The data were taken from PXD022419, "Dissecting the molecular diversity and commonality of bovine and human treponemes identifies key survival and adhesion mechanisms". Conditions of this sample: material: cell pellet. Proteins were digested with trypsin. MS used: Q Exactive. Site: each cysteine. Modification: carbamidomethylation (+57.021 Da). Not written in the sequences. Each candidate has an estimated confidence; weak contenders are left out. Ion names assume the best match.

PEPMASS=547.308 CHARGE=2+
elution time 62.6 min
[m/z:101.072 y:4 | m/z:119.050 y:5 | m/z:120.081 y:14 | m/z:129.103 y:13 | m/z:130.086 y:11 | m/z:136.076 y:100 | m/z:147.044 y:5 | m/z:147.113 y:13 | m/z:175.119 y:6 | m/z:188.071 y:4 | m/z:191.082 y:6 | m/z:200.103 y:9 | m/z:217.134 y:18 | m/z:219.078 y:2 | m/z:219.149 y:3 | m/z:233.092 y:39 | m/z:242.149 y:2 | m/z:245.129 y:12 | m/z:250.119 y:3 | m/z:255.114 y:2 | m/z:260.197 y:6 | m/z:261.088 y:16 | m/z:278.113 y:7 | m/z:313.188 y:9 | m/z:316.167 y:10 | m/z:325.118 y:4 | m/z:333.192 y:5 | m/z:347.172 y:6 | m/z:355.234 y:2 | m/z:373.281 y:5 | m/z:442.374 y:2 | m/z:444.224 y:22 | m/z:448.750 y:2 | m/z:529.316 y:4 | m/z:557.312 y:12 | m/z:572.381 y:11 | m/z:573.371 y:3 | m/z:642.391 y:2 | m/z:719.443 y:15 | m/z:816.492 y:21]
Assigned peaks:
147.113 → y1
260.197 → y2
373.281 → y3
572.381 → y5
719.443 → y6
816.492 → y7
278.113 → b2
129.103 → y1-H2O
130.086 → y1-NH3
261.088 → b2-NH3
250.119 → a2
347.172 → a3
200.103 → internal AQ
217.134 → internal PF-CO
242.149 → internal QL
245.129 → internal PF
313.188 → internal AQL
316.167 → internal PFA
355.234 → internal QLL
444.224 → internal PFAQ
557.312 → internal PFAQL
101.072 → immonium Q
120.081 → immonium F
136.076 → immonium Y
Putative peptide: YNPFAQLLK
Chance of being right: 0.99
Next best: none in contention
PTMs: none | Calculated monoisotopic mass: 1092.5968 Da | Backbone bonds with an ion: 6 of 8 | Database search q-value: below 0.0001 | From protein: RNA-binding transcriptional accessory protein (FUT82_00330, A0A0B7GXM5) | Observed mass: 1092.601 Da | Stretches of unproven order: Y1-N2, A5-Q6